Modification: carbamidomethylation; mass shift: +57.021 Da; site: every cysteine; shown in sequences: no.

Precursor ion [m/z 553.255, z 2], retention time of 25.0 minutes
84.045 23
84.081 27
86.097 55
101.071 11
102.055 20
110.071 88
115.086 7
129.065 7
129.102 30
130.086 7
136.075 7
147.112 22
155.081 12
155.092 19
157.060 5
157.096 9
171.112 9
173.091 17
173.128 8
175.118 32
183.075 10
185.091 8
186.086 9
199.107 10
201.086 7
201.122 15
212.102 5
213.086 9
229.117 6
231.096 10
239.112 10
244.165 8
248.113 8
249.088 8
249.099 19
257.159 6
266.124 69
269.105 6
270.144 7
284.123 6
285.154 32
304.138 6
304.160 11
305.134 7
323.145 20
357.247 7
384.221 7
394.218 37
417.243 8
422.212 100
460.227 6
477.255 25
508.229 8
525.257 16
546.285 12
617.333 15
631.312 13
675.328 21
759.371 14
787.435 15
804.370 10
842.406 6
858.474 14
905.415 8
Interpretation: EATEEELER (99%)
Elemental formula: C44H72N12O21
Theoretical neutral mass: 1104.4935 Da
Bonds covered: 7 of 8
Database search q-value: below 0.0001
Measured neutral mass: 1104.495 Da
Order not shown by the fragments: E1-A2
What each peak is: y1 +R at 175.118 | y2 +E at 304.160 | y3 +L at 417.243 | y4 +E at 546.285 | y5 +E at 675.328 | y6 +E at 804.370 | y7 +T at 905.415 | b2 +EA at 201.086 | b2-H2O at 183.075 | b3-H2O at 284.123 | a1 at 102.055 | a2 at 173.091 | immonium E-H2O at 84.045 | immonium L/I at 86.097

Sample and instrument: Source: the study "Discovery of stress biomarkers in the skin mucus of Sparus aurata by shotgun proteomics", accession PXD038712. Organism of origin: Sparus aurata. The sample: material: skin mucus; treatment: hypoxia. The protein sample was treated with trypsin for digestion. The instrument was Q Exactive.